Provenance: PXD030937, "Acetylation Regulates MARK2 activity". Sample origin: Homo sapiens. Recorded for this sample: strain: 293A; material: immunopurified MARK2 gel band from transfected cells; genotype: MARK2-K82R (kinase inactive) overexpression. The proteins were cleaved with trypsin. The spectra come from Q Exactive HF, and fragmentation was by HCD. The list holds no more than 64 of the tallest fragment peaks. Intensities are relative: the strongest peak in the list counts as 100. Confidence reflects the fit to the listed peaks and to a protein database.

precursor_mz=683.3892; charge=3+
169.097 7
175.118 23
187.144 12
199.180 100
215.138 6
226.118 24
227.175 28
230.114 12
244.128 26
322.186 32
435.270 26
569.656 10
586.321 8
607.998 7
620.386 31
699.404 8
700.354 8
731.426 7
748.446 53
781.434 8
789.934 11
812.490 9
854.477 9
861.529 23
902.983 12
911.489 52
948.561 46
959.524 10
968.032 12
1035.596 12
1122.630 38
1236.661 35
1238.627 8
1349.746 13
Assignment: IIDKTQLNSSSLQK[Carbamidomethyl]LFR
Match confidence: strong, 90%
Next best: nothing close
PTMs: carbamidomethylation on K14; Molecular formula: C90H154N26O28; Calculated mass: 2047.1426 Da; Matched intensity: 88%; Backbone bonds with an ion: 15 of 16; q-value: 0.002; Organism: Homo sapiens; Neutral mass: 2047.146 Da
Annotation:
- 175.118: y1
- 199.180: a2
- 227.175: b2
- 230.114: int. TQ
- 244.128: int. DK
- 322.186: y2
- 435.270: y3
- 569.656: y14 3+
- 607.998: y15 3+
- 620.386: y4
- 699.404: b6
- 731.426: y5-NH3
- 748.446: y5
- 789.934: y13 2+
- 812.490: b7
- 861.529: y6
- 902.983: y15-NH3 2+
- 911.489: y15 2+
- 948.561: y7
- 959.524: y16-NH3 2+
- 968.032: y16 2+
- 1035.596: y8
- 1122.630: y9
- 1236.661: y10
- 1349.746: y11